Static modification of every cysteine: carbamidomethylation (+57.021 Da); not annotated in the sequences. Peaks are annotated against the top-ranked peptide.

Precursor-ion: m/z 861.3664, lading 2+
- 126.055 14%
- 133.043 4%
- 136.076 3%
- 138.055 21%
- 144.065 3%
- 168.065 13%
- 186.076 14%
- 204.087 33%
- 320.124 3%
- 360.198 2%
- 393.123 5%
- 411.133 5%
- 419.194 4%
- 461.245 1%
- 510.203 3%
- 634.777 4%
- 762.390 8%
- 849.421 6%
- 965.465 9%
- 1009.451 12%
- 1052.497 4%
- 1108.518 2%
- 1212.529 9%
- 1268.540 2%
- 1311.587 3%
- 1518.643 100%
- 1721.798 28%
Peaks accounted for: 133.043 immonium C(cam); 136.076 immonium Y; 138.055 ox HexNAc fragment; 144.065 ox HexNAc fragment; 168.065 ox HexNAc-2H2O; 186.076 ox HexNAc-H2O; 204.087 ox HexNAc; 360.198 y3; 393.123 b3-H2O; 411.133 b3; 461.245 y4; 510.203 b4; 634.777 y11++; 762.390 y7; 849.421 y8; 1009.451 y9; 1108.518 y10; 1268.540 y11; 1518.643 Y0
Candidates:
1) YSCVCSPGFTGQR with O-linked sugar of composition HexNAc1 (+203.079 Da); the site is not settled | 0.90

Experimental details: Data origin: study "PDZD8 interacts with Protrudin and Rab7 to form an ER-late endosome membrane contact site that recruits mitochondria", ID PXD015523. The sample derives from Homo sapiens. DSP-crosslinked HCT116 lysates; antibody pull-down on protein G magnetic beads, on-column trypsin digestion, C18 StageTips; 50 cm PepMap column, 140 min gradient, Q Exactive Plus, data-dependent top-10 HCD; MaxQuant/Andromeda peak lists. Sample details: strain: HCT116; material: cells; treatment: DSP crosslinking; extract: immunoprecipitation, on-bead tryptic digest. The enzyme used for digestion was trypsin. Instrument = Q Exactive Plus. Where isotope peaks gave a fragment's charge, it was converted to its singly charged m/z.